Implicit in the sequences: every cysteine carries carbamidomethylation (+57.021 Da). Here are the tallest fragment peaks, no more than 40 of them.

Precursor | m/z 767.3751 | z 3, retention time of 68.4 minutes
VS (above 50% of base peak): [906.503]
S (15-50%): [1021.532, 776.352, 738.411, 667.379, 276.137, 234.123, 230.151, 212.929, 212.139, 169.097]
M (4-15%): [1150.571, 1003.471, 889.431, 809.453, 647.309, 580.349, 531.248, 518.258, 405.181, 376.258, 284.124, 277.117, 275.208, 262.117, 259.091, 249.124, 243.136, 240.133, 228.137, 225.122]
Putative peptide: M[+15.9949]KELEELNFEDPAASGFTKK
Est. probability: 0.99
Mods: oxidation on M1
Theoretical neutral mass: 2299.1042 Da
Intensity explained: 94%
Bond coverage: 16 of 19
Neutral mass: 2299.103 Da
Residues the ladder does not order: M1-K2, G16-F17
What each peak is:
m/z 169.097: internal-PA
m/z 212.139: b2-CH4SO+
m/z 225.122: internal-EL-H2O
m/z 228.137: internal-LN
m/z 230.151: internal-TK
m/z 234.123: internal-NF-CO
m/z 240.133: internal-PAA
m/z 243.136: internal-EL
m/z 249.124: internal-FT
m/z 259.091: internal-EE
m/z 262.117: internal-NF
m/z 275.208: y2+
m/z 276.137: b2+
m/z 277.117: internal-FE
m/z 284.124: internal-DPA
m/z 376.258: y3+
m/z 405.181: b3+
m/z 518.258: b4+
m/z 580.349: y5+
m/z 647.309: b5+
m/z 667.379: y6+
m/z 738.411: y7+
m/z 776.352: b6+
m/z 809.453: y8+
m/z 889.431: b7+
m/z 906.503: y9+
m/z 1003.471: b8+
m/z 1021.532: y10+
m/z 1150.571: y11+

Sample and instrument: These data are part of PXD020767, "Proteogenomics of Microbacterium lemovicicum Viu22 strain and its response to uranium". Sample organism: Microbacterium sp. LEw-1055. Sample details: strain: Viu22. Protein cleavage by trypsin. Which instrument? Q Exactive HF.